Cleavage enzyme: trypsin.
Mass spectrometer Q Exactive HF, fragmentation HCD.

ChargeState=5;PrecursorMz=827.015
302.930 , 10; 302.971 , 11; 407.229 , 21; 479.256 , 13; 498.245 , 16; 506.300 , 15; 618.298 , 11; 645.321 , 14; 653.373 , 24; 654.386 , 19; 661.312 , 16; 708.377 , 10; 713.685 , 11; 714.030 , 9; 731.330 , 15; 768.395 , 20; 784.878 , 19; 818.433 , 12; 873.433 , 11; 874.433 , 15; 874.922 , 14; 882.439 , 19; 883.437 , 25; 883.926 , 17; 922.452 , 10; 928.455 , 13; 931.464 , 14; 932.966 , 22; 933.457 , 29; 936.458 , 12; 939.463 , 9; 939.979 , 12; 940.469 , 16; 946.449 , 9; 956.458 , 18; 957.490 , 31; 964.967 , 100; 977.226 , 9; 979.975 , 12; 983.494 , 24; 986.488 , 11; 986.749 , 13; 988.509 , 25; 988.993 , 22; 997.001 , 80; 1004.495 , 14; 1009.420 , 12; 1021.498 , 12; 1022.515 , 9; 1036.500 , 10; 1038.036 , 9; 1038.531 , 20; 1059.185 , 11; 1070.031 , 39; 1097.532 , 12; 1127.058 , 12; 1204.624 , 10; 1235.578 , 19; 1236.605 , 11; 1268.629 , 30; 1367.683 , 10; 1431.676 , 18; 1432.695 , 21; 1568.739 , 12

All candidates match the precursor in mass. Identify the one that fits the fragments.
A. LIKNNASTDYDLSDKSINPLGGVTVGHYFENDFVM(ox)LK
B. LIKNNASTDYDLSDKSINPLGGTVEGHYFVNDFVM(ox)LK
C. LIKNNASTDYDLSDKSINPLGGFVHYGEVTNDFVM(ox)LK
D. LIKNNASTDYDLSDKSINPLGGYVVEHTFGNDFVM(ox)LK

Answer: C, LIKNNASTDYDLSDKSINPLGGFVHYGEVTNDFVM(ox)LK. Number of matched b and y ions: 22 for A, 21 for B, 26 for C and 22 for D.

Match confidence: almost certain
Assigned peaks: 407.229 y3; 479.256 b9^2; 506.300 y4; 618.298 b11^2; 653.373 y5; 654.386 b6; 713.685 y19^3; 768.395 y6; 784.878 y13^2; 874.433 b16-H2O^2; 874.922 b16-NH3^2; 882.439 y7; 883.437 b16^2; 928.455 y25^3; 931.464 b17-NH3^2; 932.966 y17-CH4SO^2; 936.458 y16^2; 939.979 b17^2; 940.469 b9-NH3; 956.458 y17-NH3^2; 957.490 b9; 964.967 y17^2; 983.494 y8; 997.001 b18^2; 1004.495 y27^3; 1021.498 y18^2; 1036.500 b19-H2O^2; 1038.036 y19-CH4SO^2; 1038.531 y19-CH4SO^2 isotope; 1070.031 y19^2; 1127.058 y20^2; 1204.624 y11-CH4SO; 1235.578 b11; 1268.629 y11; 1367.683 y12-CH4SO; 1431.676 y12; 1568.739 y13